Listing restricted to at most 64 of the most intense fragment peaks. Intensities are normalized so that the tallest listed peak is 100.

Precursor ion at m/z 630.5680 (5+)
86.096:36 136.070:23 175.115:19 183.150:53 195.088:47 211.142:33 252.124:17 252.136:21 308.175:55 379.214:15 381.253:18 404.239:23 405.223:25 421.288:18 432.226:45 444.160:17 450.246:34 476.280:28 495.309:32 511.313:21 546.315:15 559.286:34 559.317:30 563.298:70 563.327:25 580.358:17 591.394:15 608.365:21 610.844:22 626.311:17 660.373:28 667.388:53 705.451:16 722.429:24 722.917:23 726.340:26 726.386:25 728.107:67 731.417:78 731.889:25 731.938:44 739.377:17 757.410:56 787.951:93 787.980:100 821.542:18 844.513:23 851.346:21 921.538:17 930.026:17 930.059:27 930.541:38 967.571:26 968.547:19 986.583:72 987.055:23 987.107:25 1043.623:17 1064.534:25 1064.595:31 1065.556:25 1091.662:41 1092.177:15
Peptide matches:
  GHLPPGPTPLPLLGNLLQLRPGALYSGLMR, probability 90%
Precursor mass error: +9.3 ppm
Explained intensity: 47%
Backbone bonds with an ion: 14 of 29
Taxon: Homo sapiens
Peak labels:
86.096,imm(L/I)
195.088,b(2)
252.136,int PPG
308.175,b(3)
381.253,int PLLG
405.223,b(4)
495.309,int QLRP
563.298,y(5)
563.327,y(15)+++
591.394,int PLPLLG
610.844,y(11)++
667.388,y(12)++
722.917,b(15)-NH3++
728.107,b(21)+++
731.417,b(15)++
739.377,b(8)-H2O
757.410,b(8)
787.951,b(16)++
844.513,b(17)++
930.026,y(17)++
986.583,y(18)++
1064.595,b(11)
1091.662,b(21)++

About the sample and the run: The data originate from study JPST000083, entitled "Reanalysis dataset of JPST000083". Sample from Homo sapiens. Sample conditions: strain: 414C2 induced pluripotent stem cell line; material: cells. Proteolysis was carried out with trypsin. Instrument for these spectra: TripleTOF 5600.